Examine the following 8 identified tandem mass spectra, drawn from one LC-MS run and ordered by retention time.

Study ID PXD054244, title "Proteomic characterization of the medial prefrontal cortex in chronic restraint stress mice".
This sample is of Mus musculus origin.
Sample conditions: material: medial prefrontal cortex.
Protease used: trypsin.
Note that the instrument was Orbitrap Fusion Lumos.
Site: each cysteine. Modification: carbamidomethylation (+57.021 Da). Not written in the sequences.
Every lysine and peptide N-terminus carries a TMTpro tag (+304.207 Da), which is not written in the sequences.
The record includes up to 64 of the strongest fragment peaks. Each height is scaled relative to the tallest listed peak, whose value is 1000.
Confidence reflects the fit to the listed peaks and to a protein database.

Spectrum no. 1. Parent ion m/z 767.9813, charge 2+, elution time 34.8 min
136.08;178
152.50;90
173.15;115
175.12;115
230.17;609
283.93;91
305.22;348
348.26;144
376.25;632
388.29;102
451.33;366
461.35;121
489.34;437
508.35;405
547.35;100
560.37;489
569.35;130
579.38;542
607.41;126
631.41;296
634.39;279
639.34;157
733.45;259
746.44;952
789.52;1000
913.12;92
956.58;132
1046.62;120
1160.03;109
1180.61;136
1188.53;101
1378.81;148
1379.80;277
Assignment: AIAADPIAGK, 99%
Molecular formula: C57[13C]14H121N13[15N]4O19
Protein match: Low-density lipoprotein receptor-related protein 1B (Lrp1b, Q9JI18)
Identified fragments: 305.22 = whole tag, 348.26 = a1, 376.25 = b1, 451.33 = y1, 461.35 = a2, 489.34 = b2, 508.35 = y2, 560.37 = b3, 579.38 = y3, 631.41 = b4, 746.44 = b5, 789.52 = y5, 956.58 = b7, 1046.62 = y8

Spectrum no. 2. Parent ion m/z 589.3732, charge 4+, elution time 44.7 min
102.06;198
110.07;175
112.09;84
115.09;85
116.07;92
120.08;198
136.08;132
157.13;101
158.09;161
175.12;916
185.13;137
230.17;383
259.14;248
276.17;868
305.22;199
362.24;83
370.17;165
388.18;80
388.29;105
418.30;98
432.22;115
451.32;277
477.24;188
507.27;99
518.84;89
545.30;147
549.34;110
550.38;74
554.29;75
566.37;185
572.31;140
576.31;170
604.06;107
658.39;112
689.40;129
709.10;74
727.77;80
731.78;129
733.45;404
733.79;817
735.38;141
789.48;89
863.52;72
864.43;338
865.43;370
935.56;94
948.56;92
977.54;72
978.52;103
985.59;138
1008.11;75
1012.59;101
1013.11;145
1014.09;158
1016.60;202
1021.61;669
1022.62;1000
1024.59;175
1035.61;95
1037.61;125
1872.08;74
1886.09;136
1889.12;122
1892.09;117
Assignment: GLKEVEKLIQER, 99%
Molecular formula: C87[13C]21H187N21[15N]6O29
Protein match: Creatine kinase U-type, mitochondrial (Ckmt1, P30275)
Identified fragments: 102.06 = immonium E, 112.09 = immonium R-NH3, 158.09 = y1-NH3, 175.12 = y1, 305.22 = whole tag, 362.24 = b1, 432.22 = y3, 518.84 = b4 2+, 545.30 = y4, 566.37 = b7 3+, 604.06 = b8 3+, 658.39 = y5
Probably mixed in: SDIDEIVLVGGSTR, 3+, precursor 589.00. Ions: 276.17 = y2, 477.24 = y5, 507.27 = b2, 576.31 = y6, 689.40 = y7, 864.43 = b5

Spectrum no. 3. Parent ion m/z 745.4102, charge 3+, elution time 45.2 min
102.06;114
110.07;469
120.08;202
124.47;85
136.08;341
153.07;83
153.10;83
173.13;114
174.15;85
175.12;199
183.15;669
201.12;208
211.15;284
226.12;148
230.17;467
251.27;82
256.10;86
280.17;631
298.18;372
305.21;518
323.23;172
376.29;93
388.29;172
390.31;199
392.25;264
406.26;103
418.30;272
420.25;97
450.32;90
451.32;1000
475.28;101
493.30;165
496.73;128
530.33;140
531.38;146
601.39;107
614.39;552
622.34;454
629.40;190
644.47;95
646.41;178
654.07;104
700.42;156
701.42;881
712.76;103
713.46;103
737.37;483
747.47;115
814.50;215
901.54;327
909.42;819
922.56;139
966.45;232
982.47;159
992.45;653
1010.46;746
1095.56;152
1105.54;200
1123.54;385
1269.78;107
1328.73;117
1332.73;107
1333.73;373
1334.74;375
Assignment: STEDGDTLPLSLSYK, 99%
Molecular formula: C86[13C]14H162N18[15N]4O34
Protein match: Diphosphomevalonate decarboxylase (Mvd, Q99JF5)
Identified fragments: 102.06 = immonium E, 136.08 = immonium Y, 173.13 = internal LS-CO, 183.15 = internal LP-CO, 201.12 = internal LS, 211.15 = internal LP, 280.17 = internal PLS-H2O, 298.18 = internal PLS, 305.21 = whole tag, 392.25 = b1, 451.32 = y1, 475.28 = b2-H2O, 493.30 = b2, 614.39 = y2, 622.34 = b3, 701.42 = y3, 737.37 = b4, 814.50 = y4, 901.54 = y5, 909.42 = b6, 982.47 = a7, 992.45 = b7-H2O, 1010.46 = b7, 1095.56 = a8, 1105.54 = b8-H2O, 1123.54 = b8

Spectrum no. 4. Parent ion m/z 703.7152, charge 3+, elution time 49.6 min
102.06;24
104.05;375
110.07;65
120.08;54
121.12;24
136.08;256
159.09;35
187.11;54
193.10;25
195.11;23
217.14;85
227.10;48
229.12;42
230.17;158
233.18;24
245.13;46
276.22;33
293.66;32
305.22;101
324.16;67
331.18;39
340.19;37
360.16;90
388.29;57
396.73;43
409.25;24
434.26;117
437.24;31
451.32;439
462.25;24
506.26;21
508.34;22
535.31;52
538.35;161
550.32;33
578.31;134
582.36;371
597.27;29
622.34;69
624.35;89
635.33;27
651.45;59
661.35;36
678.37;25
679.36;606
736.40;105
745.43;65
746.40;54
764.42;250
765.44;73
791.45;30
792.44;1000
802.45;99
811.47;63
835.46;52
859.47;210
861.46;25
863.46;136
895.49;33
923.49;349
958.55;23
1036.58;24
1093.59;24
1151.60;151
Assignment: ETSGLMLDVGGYMK, 99%
Molecular formula: C80[13C]14H155N17[15N]4O28S2
Protein match: Phospholysine phosphohistidine inorganic pyrophosphate phosphatase (Lhpp, Q9D7I5)
Identified fragments: 102.06 = immonium E, 104.05 = immonium M, 136.08 = immonium Y, 217.14 = internal LM-CO, 229.12 = internal LD, 245.13 = internal LM, 305.22 = whole tag, 360.16 = internal MLD, 434.26 = b1, 451.32 = y1, 535.31 = b2, 582.36 = y2, 622.34 = b3, 661.35 = b4-H2O, 679.36 = b4, 745.43 = y3, 792.44 = b5, 802.45 = y4, 859.47 = y5, 895.49 = a6, 923.49 = b6, 958.55 = y6, 1036.58 = b7, 1151.60 = b8

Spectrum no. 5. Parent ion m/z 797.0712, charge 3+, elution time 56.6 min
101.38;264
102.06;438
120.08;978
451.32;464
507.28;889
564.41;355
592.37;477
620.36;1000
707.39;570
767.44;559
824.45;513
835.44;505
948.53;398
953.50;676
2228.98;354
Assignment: DSIFGENMNELQTFVANR, 90%
Molecular formula: C97[13C]7H162N26[15N]2O34S
Protein match: Glutamate receptor ionotropic, NMDA 2A (Grin2a, P35436)
Identified fragments: 102.06 = immonium E, 120.08 = immonium F, 507.28 = b2, 592.37 = a3, 620.36 = b3, 707.39 = y6, 767.44 = b4, 824.45 = b5, 835.44 = y7, 948.53 = y8, 953.50 = b6

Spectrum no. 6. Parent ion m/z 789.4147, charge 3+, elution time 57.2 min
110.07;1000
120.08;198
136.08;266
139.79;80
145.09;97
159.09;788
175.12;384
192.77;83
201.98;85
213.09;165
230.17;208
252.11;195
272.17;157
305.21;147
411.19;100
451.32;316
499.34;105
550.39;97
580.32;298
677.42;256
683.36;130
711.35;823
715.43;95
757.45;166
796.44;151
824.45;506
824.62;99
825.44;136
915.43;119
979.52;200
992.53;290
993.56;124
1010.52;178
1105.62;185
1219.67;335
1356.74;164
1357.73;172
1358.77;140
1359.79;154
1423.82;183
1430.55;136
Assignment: GSMMLWHNLNYWQLLR, 99%
Molecular formula: C103[13C]7H165N27[15N]2O25S2
Protein match: Peroxisomal carnitine O-octanoyltransferase (Crot, Q9DC50)
Identified fragments: 110.07 = immonium H, 136.08 = immonium Y, 159.09 = immonium W, 175.12 = y1, 252.11 = internal HN, 305.21 = whole tag, 580.32 = b3, 683.36 = a4, 711.35 = b4, 715.43 = y5, 796.44 = a5, 824.45 = b5, 992.53 = y7, 1010.52 = b6, 1105.62 = y8, 1219.67 = y9, 1356.74 = y10

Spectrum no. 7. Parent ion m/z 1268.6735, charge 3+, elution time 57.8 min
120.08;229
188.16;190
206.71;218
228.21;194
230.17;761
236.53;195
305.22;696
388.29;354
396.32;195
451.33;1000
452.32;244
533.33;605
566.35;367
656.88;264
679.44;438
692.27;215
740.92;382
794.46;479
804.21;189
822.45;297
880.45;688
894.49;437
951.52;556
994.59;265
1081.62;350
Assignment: LDTMDKPAYSGLLGFEDNFSSLDLDK, 90%
Molecular formula: C152[13C]21H270N32[15N]6O54S
Protein match: Inositol polyphosphate 5-phosphatase OCRL (Ocrl, Q6NVF0)
Identified fragments: 120.08 = immonium F, 305.22 = whole tag, 451.33 = y1, 533.33 = b2, 566.35 = y2, 656.88 = b6 2+, 679.44 = y3, 740.92 = b8 2+, 794.46 = y4, 822.45 = b9 2+, 880.45 = b5, 894.49 = b11 2+, 994.59 = y6, 1081.62 = y7

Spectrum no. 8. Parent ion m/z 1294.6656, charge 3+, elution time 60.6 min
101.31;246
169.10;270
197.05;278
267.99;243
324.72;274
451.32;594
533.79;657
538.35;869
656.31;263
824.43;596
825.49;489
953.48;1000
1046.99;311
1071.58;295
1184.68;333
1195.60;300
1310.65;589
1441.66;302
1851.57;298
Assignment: TTTSEELEDMLESGNPAIFASGIIMDSSISK, 90%
Molecular formula: C154[13C]14H275N35[15N]4O60S2
Protein match: Syntaxin-1A (Stx1a, O35526)
Identified fragments: 169.10 = internal PA, 451.32 = y1, 538.35 = y2, 824.43 = b5, 825.49 = y5, 953.48 = b6, 1071.58 = y7, 1195.60 = b8, 1310.65 = b9, 1441.66 = b10